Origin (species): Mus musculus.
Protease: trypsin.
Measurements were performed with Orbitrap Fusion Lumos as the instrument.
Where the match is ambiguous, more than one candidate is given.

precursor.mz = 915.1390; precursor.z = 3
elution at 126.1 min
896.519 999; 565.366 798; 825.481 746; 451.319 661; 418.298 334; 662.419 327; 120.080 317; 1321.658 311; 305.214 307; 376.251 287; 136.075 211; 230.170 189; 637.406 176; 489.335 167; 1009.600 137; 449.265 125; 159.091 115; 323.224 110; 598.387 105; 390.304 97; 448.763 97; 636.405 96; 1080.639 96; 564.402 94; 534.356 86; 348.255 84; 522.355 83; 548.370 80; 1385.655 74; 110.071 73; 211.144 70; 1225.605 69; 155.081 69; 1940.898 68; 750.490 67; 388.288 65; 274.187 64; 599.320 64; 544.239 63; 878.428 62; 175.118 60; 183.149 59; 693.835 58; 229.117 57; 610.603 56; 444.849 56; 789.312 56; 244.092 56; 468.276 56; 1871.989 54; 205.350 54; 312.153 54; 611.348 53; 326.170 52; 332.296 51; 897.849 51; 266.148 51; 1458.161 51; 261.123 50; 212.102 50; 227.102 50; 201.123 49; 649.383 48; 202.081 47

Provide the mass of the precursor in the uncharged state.
2742.395 Da, i.e. (m/z − 1.00728) × 3.

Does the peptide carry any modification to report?
Yes, it bears a TMTpro tag on the N-terminus, oxidation on M17 and a TMTpro tag on K18.

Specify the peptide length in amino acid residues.
18 amino acid residues.

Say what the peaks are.
y1 = 451.319; y9 = 1385.655; b1 = 418.298; b2 = 565.366; b3 = 662.419; b4 = 825.481; b5 = 896.519; b6 = 1009.600; b7 = 1080.639; y2-CH4SO = 534.356; y3-CH4SO = 649.383; y9-CH4SO = 1321.658; a1 = 390.304; internal PG = 155.081; internal PY = 261.123; internal PPGYE = 544.239; Imm-F = 120.080; Imm-Y = 136.075; tag ion = 305.214

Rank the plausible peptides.
1) (tmtpro)-LFPYALAFMPPGYEEDM(ox)K(tmtpro) | 85%
2) (tmtpro)-LFPYALAFM(ox)PPGYEEDMK(tmtpro) | 15%

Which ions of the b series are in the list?
b1, b2, b3, b4, b5, b6 and b7.

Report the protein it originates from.
N-alpha-acetyltransferase 15, NatA auxiliary subunit (Naa15, Q80UM3), residues 830 to 847.

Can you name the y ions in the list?
y1 and y9.